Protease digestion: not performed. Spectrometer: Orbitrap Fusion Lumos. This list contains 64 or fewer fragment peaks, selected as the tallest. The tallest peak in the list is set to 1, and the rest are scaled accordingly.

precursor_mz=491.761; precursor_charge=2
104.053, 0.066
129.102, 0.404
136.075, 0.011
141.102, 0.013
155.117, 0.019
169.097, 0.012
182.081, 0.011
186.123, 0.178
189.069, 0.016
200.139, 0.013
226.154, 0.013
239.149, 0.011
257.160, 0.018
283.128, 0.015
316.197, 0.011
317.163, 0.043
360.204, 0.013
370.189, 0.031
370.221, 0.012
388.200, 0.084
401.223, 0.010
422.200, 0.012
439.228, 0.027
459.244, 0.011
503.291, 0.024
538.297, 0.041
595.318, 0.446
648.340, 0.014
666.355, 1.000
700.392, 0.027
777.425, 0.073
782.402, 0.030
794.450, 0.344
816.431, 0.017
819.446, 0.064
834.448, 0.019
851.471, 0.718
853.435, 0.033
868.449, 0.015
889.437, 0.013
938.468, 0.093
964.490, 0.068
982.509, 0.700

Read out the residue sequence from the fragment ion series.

Neutral mass 981.507 Da (precursor m/z 491.761, 2+).

In the y series, reading runs from the C-terminus and begins at water plus a proton (19.018):
y1 182.081: +163.063 = Y
y2 283.128: +101.047 = T
y3 439.228: +156.100 = R
y4 538.297: +99.069 = V
y5 595.318: +57.021 = G
y6 666.355: +71.037 = A
y7 794.450: +128.095 = K
y8 851.471: +57.021 = G
Delta mass, final y ion to intact peptide (MH+): 131.04 = M

In the b series, reading runs from the N-terminus and begins at a proton (1.007):
b2 189.069: +188.062 = a gap that could be G + M, or S + T
b3 317.163: +128.094 = K
b4 388.200: +71.037 = A
b(n) 700.392: +312.192 = perhaps R + R
From the last b ion to the whole peptide (MH+, less water): 264.11 = a gap that could be T + Y

Matched peptide: MGKAGVRTY. Calculated mass: 981.507 Da.

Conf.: confident, 99%
Annotated peaks: imm(M) 104.053; imm(Y) 136.075; y1 182.081; int GK 186.123; b2 189.069; int KA 200.139; int GKA 257.160; y2 283.128; b3 317.163; a4 360.204; b4-H2O 370.189; b4 388.200; b8^2+ 401.223; y3-NH3 422.200; y3 439.228; y4 538.297; y5 595.318; y6-H2O 648.340; y6 666.355; b7 700.392; y7-NH3 777.425; y7 794.450; y8-NH3 834.448; y8 851.471; precursor 982.509